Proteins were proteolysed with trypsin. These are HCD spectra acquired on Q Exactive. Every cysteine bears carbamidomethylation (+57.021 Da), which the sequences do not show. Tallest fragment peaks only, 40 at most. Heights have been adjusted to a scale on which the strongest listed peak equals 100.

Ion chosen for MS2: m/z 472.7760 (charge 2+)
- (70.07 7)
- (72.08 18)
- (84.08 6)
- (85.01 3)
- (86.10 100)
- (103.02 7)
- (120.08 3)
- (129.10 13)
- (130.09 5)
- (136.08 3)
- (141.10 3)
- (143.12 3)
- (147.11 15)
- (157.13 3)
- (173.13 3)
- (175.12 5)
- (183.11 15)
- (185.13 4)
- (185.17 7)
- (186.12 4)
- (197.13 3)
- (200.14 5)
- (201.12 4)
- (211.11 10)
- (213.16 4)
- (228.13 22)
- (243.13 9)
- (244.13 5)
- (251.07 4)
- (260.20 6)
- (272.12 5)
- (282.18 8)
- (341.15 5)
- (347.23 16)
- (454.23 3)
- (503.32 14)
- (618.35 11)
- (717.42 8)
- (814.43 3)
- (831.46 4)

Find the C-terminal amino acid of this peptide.
Lysine (K).

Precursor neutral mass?
Take the m/z, subtract 1.00728, multiply what remains by 2, and you get 943.537 Da.

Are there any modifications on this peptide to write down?
Yes, namely deamidation on N4.

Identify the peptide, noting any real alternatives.
LNVN[Deamidated]GVSLK [secure]

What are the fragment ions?
y1 147.11 | y2 260.20 | y3 347.23 | y5 503.32 | y6 618.35 | y7 717.42 | y8 831.46 | b2 228.13 | y1-H2O 129.10 | y1-NH3 130.09 | y8-NH3 814.43 | b2-NH3 211.11 | a2 200.14 | SL-CO internal 173.13 | SL-H2O internal 183.11 | SL internal 201.12 | GVS internal 244.13 | VN[Deamidated]G internal 272.12 | imm. V 72.08 | imm. K-NH3 84.08 | imm. L/I 86.10

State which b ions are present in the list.
b2.